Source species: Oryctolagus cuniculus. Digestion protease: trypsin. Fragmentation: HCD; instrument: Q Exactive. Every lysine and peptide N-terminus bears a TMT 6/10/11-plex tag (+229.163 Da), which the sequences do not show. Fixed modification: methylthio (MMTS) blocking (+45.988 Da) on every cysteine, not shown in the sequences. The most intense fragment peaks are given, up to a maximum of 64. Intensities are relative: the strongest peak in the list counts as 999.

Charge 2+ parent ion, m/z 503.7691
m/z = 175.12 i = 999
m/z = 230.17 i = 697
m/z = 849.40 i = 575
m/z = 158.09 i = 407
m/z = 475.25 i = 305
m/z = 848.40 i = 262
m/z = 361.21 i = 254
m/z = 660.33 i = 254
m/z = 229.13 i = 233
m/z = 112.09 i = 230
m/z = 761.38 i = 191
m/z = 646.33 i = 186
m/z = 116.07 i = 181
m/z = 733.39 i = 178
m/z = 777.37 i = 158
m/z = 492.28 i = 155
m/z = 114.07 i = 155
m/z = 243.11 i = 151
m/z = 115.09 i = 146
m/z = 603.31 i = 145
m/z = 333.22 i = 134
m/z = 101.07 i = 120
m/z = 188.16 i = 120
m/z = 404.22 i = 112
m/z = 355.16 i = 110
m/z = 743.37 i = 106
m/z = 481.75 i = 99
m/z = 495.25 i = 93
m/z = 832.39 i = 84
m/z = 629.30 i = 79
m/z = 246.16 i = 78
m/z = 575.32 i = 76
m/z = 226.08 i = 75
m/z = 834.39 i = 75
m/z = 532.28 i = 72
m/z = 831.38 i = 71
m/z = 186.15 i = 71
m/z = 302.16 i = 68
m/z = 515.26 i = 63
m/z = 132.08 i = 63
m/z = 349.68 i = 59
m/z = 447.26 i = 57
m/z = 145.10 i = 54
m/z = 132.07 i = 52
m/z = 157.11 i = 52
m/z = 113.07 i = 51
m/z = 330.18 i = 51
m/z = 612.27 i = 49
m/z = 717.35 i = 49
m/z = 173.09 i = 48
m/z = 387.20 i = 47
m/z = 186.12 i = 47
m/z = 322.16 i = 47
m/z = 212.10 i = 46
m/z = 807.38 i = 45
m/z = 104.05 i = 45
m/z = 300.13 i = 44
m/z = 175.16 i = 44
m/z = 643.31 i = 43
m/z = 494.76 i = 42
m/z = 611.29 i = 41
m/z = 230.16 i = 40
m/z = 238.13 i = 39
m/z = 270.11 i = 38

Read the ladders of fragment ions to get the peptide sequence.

The 2+ precursor at m/z 503.7691 corresponds to a neutral mass of 1005.524 Da.

y ladder (C-terminus first), start = water + proton (19.018):
y1 175.12: +156.10 = R
y2 246.16: +71.04 = A
y4 404.22: +158.06 = tentatively A + S, or G + T, order unknown
y5 532.28: +128.06 = Q
y6 646.33: +114.05 = N
From the last y ion to the intact peptide (MH+): 360.20 = M with the terminal +229.16

b ladder from the N-terminus, baseline proton = 1.007:
b1 361.21: +360.20 = M with the terminal +229.16
b2 475.25: +114.04 = N
b3 603.31: +128.06 = Q
b4 660.33: +57.02 = G
b5 761.38: +101.05 = T
Beyond the last b ion, up to the whole peptide (MH+, less water): 227.14 = tentatively A + R, or L/I + N, or Q + V, order unknown

Spectrum assigned to MNQGTAR (calc. 1005.523 Da).

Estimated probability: 99%
Peaks accounted for: 175.12 = y1 | 230.17 = cleaved tag | 158.09 = y1-NH3 | 475.25 = b2 | 361.21 = b1 | 660.33 = b4 | 229.13 = y2-NH3 | 112.09 = imm. R-NH3 | 761.38 = b5 | 646.33 = y6 | 733.39 = a5 | 243.11 = int. NQ | 603.31 = b3 | 333.22 = a1 | 101.07 = imm. Q | 404.22 = y4 | 743.37 = b5-H2O | 495.25 = precursor-NH3++ | 629.30 = y6-NH3 | 246.16 = y2 | 575.32 = a3 | 532.28 = y5 | 515.26 = y5-NH3 | 447.26 = a2 | 145.10 = int. TA-CO | 157.11 = y1-H2O | 330.18 = y3-NH3 | 173.09 = int. TA | 387.20 = y4-NH3 | 104.05 = imm. M | 300.13 = int. NQG | 643.31 = b4-NH3 | 494.76 = precursor-H2O++